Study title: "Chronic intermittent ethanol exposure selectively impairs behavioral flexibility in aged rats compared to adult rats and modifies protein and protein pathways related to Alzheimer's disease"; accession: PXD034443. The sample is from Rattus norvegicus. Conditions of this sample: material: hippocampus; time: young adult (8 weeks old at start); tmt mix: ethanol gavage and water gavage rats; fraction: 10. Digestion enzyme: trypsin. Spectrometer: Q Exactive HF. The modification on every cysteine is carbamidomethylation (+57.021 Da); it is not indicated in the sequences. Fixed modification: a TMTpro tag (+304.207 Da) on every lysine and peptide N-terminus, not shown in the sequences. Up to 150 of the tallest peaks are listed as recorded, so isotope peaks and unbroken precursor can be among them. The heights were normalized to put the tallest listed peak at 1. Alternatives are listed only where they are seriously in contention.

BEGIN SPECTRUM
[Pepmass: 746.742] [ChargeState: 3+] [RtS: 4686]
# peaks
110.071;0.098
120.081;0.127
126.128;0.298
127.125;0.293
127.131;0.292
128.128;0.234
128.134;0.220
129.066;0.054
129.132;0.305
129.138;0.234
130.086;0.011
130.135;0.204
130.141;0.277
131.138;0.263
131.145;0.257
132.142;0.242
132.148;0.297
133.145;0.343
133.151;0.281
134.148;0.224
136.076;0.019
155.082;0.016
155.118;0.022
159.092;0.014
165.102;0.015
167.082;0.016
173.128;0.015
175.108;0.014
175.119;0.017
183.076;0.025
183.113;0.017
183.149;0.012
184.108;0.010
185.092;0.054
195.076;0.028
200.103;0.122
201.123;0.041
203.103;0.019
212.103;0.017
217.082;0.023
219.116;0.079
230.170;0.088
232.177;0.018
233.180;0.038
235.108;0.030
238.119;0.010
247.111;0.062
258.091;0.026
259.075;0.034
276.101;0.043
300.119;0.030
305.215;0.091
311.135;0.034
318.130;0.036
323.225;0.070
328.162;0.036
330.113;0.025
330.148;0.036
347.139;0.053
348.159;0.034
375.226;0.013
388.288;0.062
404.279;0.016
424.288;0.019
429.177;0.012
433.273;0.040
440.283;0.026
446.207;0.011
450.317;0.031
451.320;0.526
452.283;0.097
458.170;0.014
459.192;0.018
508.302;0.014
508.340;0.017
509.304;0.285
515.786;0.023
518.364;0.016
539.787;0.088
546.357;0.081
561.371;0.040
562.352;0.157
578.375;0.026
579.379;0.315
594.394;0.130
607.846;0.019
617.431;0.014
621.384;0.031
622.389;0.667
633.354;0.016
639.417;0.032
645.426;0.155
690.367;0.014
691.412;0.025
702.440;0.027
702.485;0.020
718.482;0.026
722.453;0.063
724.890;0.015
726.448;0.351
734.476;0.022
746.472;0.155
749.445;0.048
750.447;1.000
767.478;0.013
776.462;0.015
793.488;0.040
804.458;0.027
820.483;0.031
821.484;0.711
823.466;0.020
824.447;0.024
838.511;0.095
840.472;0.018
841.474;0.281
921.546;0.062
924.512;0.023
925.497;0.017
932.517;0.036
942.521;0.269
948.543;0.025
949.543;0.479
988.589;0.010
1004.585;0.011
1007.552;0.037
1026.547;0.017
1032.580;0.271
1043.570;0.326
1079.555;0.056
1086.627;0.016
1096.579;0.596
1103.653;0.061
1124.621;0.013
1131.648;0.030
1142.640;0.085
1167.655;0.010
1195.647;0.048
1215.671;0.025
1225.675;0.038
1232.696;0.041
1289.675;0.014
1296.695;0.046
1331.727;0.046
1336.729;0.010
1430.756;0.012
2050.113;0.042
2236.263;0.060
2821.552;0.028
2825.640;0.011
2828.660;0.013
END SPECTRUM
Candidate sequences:
* FGIQAQM[+15.9949]VTTDFQK: 0.99
Explained intensity: 84% | Cleavages seen: 13 of 13 | Neutral mass: 2237.204 Da | Residues the ladder does not order: none
Peaks accounted for:
750.447 b4
821.484 b5
622.389 b3
1096.579 b7
451.320 y1
949.543 b6
726.448 y3
133.145 reporter
1043.570 y6
579.379 y2
129.132 reporter
126.128 reporter
132.148 reporter
127.125 reporter
127.131 reporter
509.304 b2
133.151 reporter
841.474 y4
130.141 reporter
1032.580 b7-CH4SO
942.521 y5
131.138 reporter
131.145 reporter
132.142 reporter
129.138 reporter
128.128 reporter
134.148 reporter
128.134 reporter
130.135 reporter
562.352 y2-NH3
594.394 a3
120.081 F immonium
200.103 internal QA
452.283 b1
305.215 whole tag
1142.640 y7
219.116 internal M[+15.9949]V-CO
722.453 a4
247.111 internal M[+15.9949]V
921.546 a6
1079.555 b7-NH3
185.092 internal TT-H2O
347.139 internal AQM[+15.9949]
1195.647 b8
1296.695 b9
276.101 internal QM[+15.9949]
1232.696 b9-CH4SO
201.123 internal VT
793.488 a5
561.371 y2-H2O
1225.675 y8-CH4SO
932.517 b6-NH3
330.148 internal M[+15.9949]VT-H2O
318.130 internal TTD
328.162 internal QAQ
348.159 internal M[+15.9949]VT
300.119 internal TTD-H2O
1131.648 b8-CH4SO
804.458 b5-NH3
824.447 y4-NH3
217.082 internal TD
924.512 y5-H2O
823.466 y4-H2O
203.103 internal TT
424.288 a1
925.497 y5-NH3
183.113 internal VT-H2O
1026.547 y6-NH3
173.128 internal VT-CO
175.108 internal TT-CO
1289.675 y8
1124.621 y7-H2O
446.207 internal AQM[+15.9949]V
1167.655 a8